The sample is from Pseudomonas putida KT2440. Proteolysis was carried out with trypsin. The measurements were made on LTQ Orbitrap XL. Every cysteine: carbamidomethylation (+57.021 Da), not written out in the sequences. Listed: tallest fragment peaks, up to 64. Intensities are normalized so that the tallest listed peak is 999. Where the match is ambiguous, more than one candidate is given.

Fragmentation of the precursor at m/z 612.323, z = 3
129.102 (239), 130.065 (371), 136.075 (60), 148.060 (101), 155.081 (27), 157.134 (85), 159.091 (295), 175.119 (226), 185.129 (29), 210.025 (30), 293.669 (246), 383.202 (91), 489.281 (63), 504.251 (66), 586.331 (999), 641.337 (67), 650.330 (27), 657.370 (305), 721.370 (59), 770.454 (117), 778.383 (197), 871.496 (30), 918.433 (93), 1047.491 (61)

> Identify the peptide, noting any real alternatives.
AAHALDAAGWTLAPGASVR [0.99]

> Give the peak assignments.
175.12: y(1)
489.28: y(5)
586.33: y(6)
293.67: y(6)++
657.37: y(7)
770.45: y(8)
871.50: y(9)
650.33: b(7)
721.37: b(8)
778.38: b(9)
1047.49: b(11)-H2O
155.08: int(PG)
157.13: int(AL-CO)
185.13: int(AL)
159.09: W immonium

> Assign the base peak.
The ion y(6) accounts for m/z 586.331: the last 6 residues (PGASVR), charge 1+.